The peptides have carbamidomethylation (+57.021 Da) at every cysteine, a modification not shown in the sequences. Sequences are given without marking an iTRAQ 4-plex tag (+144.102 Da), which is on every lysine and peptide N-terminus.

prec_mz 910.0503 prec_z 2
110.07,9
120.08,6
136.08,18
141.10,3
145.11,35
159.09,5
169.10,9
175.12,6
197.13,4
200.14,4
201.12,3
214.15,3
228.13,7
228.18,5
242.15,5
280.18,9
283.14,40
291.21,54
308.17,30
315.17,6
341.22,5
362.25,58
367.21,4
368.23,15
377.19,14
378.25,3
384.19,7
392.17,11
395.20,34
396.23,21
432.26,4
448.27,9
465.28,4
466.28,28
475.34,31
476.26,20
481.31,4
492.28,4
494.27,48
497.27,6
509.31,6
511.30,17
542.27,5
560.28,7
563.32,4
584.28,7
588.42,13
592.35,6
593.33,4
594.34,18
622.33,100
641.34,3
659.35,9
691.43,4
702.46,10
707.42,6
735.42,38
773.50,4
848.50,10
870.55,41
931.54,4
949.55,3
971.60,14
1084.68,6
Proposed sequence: YSVQLLTPANLLAK
Confidence: 99%
Other contenders: none
Molecular formula: C79[13C]6H143N19[15N]2O22
Calculated monoisotopic mass: 1818.0859 Da
Share of listed intensity explained: 83%
Bonds covered: 13 of 13
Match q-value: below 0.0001
Neutral mass: 1818.086 Da
Residues whose order the peaks leave open: none
Assignments:
Y immonium	136.08
PA-28 internal	141.10
tag ion	145.11
PA internal	169.10
VQ-28 internal	200.14
QL-28 internal	214.15
VQ internal	228.13
QL internal	242.15
a1	280.18
PAN internal	283.14
y1	291.21
b1	308.17
SVQ internal	315.17
VQL internal	341.22
y2	362.25
a2	367.21
b2-18	377.19
TPAN internal	384.19
b2	395.20
PANL internal	396.23
a3	466.28
y3	475.34
b3-18	476.26
b3	494.27
PANLL internal	509.31
y4	588.42
a4	594.34
b4	622.33
y5	702.46
a5	707.42
b5	735.42
y6	773.50
b6	848.50
y7	870.55
b7-18	931.54
b7	949.55
y8	971.60
y9	1084.68

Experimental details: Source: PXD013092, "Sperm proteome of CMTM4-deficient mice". The biological source of the sample is Mus musculus. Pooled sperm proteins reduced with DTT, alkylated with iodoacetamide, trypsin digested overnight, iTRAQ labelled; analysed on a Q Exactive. Conditions of this sample: material: sperm; itraq mix: Cmtm4 knockout and wild type. Proteins were digested with trypsin. Note that the instrument was Q Exactive.